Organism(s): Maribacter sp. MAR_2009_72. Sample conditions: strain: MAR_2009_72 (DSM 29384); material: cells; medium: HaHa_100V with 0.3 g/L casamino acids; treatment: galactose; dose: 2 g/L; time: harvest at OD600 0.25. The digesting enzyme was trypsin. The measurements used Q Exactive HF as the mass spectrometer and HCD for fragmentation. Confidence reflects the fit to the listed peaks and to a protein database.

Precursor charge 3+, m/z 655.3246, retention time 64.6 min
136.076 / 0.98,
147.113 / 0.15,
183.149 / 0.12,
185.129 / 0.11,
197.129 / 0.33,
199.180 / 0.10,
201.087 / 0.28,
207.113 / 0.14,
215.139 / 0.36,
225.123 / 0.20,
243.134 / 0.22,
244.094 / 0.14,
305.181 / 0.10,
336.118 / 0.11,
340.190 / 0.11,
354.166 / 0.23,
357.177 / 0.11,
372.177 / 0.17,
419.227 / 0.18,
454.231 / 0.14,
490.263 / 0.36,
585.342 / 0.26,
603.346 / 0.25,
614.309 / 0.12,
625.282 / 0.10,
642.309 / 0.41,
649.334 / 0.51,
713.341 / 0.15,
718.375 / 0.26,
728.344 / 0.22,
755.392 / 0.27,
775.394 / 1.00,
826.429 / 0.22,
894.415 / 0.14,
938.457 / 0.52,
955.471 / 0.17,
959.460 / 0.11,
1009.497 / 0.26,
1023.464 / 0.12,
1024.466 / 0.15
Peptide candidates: {"IAQEEALAEAYGDIANASK": "near certain, 99%"}
Mods: none | Bonds covered: 13 of 18 | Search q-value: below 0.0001 | Residues the ladder does not order: I1-A2, Q3-A6, A17-S18
Ion assignments: 136.076 -> Y immonium; 147.113 -> y1; 185.129 -> b2; 201.087 -> internal-EA; 305.181 -> y3; 336.118 -> internal-YGD; 357.177 -> internal-GDIA; 419.227 -> y4; 490.263 -> y5; 585.342 -> y6-H2O; 603.346 -> y6; 625.282 -> b6-NH3; 642.309 -> b6; 718.375 -> y7; 755.392 -> b7; 775.394 -> y8; 826.429 -> b8; 938.457 -> y9; 955.471 -> b9; 1009.497 -> y10